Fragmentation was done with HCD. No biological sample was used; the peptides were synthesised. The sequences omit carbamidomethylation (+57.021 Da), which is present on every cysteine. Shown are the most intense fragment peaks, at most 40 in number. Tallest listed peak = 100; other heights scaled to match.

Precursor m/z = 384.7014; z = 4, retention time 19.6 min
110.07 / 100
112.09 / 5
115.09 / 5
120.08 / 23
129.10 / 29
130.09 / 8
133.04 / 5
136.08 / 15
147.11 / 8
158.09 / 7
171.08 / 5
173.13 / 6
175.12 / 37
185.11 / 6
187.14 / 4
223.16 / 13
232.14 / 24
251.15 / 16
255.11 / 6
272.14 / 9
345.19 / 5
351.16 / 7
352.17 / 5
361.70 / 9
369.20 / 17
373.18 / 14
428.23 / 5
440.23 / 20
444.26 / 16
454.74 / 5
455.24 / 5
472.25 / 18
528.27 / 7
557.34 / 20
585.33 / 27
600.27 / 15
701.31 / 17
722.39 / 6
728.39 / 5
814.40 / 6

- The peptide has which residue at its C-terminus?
  Arginine, R.

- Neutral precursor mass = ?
  M = (m/z − 1.00728) × 4 = 1534.776 Da.

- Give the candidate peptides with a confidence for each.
  DRTVLHLTCAHGR
ID confidence: almost certain

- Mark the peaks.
    175.12 y1
  232.14 y2
  369.20 y3
  185.11 y3++
  440.23 y4
  600.27 y5
  701.31 y6
  351.16 y6++
  814.40 y7
  272.14 b2
  373.18 b3
  472.25 b4
  585.33 b5
  722.39 b6
  361.70 b6++
  158.09 y1-NH3
  352.17 y3-NH3
  255.11 b2-NH3
  345.19 a3
  444.26 a4
  557.34 a5
  223.16 int(LH-CO)
  251.15 int(LH)
  110.07 immonium H
  112.09 immonium R-NH3
  133.04 immonium C(cam)